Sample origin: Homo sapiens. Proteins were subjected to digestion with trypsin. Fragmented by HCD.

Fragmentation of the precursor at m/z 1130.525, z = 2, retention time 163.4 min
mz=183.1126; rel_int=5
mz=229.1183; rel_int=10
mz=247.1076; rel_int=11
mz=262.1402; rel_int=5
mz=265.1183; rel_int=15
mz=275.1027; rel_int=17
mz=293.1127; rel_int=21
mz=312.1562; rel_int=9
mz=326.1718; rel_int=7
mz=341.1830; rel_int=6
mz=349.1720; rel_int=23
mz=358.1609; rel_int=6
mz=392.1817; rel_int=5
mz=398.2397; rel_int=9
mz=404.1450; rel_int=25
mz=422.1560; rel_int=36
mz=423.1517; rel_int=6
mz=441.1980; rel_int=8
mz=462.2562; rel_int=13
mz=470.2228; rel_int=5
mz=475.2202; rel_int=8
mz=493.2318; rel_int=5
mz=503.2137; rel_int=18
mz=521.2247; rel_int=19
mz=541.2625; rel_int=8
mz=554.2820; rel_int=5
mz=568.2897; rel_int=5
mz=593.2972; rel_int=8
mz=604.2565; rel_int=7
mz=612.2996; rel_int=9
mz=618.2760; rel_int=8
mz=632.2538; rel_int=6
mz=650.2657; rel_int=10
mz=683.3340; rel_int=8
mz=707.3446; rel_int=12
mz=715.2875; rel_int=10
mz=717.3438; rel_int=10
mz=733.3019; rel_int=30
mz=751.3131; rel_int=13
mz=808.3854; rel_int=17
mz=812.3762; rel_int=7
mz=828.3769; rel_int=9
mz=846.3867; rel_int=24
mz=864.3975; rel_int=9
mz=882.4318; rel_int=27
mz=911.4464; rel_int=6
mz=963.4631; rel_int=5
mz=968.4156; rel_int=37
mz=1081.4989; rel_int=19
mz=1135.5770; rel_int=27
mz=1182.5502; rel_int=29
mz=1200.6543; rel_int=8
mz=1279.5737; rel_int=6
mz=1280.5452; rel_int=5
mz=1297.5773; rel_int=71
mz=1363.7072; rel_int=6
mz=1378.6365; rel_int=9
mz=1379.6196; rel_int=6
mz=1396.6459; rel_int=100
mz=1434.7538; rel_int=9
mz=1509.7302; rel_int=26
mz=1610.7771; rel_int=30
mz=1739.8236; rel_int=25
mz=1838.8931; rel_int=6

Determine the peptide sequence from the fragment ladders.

The neutral mass calculated from the precursor m/z 1130.525 and charge 2+ is 2259.035 Da.

The y series is read from the C-terminus and starts from water plus a proton (19.018):
y2 262.1402: +243.1224 = a gap (could be D + K, or R + S, in either order)
y3 349.1720: +87.0318 = S
y4 462.2562: +113.0842 = L/I
y5 593.2972: +131.0410 = M
y6 707.3446: +114.0474 = N
y7 808.3854: +101.0408 = T
y8 968.4156: +160.0302 = C(+57.02)
y9 1081.4989: +113.0833 = L/I
y10 1182.5502: +101.0513 = T
y11 1297.5773: +115.0271 = D
y12 1396.6459: +99.0686 = V
y13 1509.7302: +113.0843 = L/I
y14 1610.7771: +101.0469 = T
y15 1739.8236: +129.0465 = E
y16 1838.8931: +99.0695 = V
From the last y ion to the intact peptide (MH+): 421.15 = residues not identified by this step

b ladder, read from the N-terminal end, beginning with a proton (1.007):
b2 293.1127: +292.1054 = a gap (could be E + Y, in either order)
b3 422.1560: +129.0433 = maybe E
b4 521.2247: +99.0687 = V
b5 650.2657: +129.0410 = E
b6 751.3131: +101.0474 = T
b7 864.3975: +113.0844 = L/I
b8 963.4631: +99.0656 = V

Sequence with mass gaps: {292.1054}{129.0433}VETLVDTLC(cam)TNMLS{243.1224}. Each L may be isoleucine.

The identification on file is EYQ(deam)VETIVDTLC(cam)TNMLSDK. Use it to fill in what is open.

292.1054: EY, 292.106 by calculation
129.0433: Q(deam), 129.043 by calculation
243.1224: DK, 243.122 by calculation
The whole peptide comes to 2259.029 Da, against 2259.035 measured.

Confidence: firm, 99%
Ion assignments:
m/z 262.1402: y2
m/z 349.1720: y3
m/z 462.2562: y4
m/z 593.2972: y5
m/z 707.3446: y6
m/z 808.3854: y7
m/z 968.4156: y8
m/z 1081.4989: y9
m/z 541.2625: y9^2
m/z 1182.5502: y10
m/z 1297.5773: y11
m/z 1396.6459: y12
m/z 1509.7302: y13
m/z 1610.7771: y14
m/z 1739.8236: y15
m/z 1838.8931: y16
m/z 293.1127: b2
m/z 422.1560: b3
m/z 521.2247: b4
m/z 650.2657: b5
m/z 751.3131: b6
m/z 864.3975: b7
m/z 963.4631: b8
m/z 1279.5737: y11-H2O
m/z 1280.5452: y11-NH3
m/z 1378.6365: y12-H2O
m/z 1379.6196: y12-NH3
m/z 911.4464: y16-NH3^2
m/z 275.1027: b2-H2O
m/z 404.1450: b3-H2O
m/z 503.2137: b4-H2O
m/z 632.2538: b5-H2O
m/z 733.3019: b6-H2O
m/z 846.3867: b7-H2O
m/z 265.1183: a2
m/z 493.2318: a4
m/z 229.1183: int. Q(deam)V
m/z 358.1609: int. Q(deam)VE
m/z 392.1817: int. YQ(deam)V